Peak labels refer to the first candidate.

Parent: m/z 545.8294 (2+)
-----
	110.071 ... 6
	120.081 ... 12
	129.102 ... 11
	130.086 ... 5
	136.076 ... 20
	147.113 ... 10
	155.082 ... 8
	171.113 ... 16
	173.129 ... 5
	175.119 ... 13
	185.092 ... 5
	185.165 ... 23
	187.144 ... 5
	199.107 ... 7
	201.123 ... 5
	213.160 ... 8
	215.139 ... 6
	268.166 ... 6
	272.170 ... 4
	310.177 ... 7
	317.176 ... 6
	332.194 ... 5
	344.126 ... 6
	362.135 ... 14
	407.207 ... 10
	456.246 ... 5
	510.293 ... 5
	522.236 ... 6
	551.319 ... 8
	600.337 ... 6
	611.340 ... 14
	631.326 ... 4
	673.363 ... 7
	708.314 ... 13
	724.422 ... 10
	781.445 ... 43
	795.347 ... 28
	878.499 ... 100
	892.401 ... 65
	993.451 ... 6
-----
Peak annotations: 129.102 = y1-H2O; 130.086 = y1-NH3; 136.076 = immonium Y; 147.113 = y1; 155.082 = int PG; 171.113 = int GI; 173.129 = int SI-CO; 185.165 = a2; 187.144 = int IT-CO; 201.123 = int SI; 213.160 = b2; 215.139 = int IT; 268.166 = int PGI; 310.177 = y2; 456.246 = int PGITS; 510.293 = y4; 611.340 = y5; 724.422 = y6; 781.445 = y7; 878.499 = y8
Best match: IVPGITSIYK (99%)
Theoretical neutral mass: 1089.6434 Da; Mass error: +0.8 ppm; Explained intensity: 57%; Cleavages seen: 7 of 9; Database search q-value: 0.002; Order taken from the database: I1-V2, S7-I8

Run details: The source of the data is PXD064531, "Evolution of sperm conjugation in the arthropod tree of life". Sample details: organism: Cuerna striata; material: spermatostyles (pooled from several males); extract: SDS-PAGE gel slice, in-gel tryptic digest; fraction: gel slice 4. The sample was digested using trypsin. Mass spectrometer used: Orbitrap Fusion Lumos.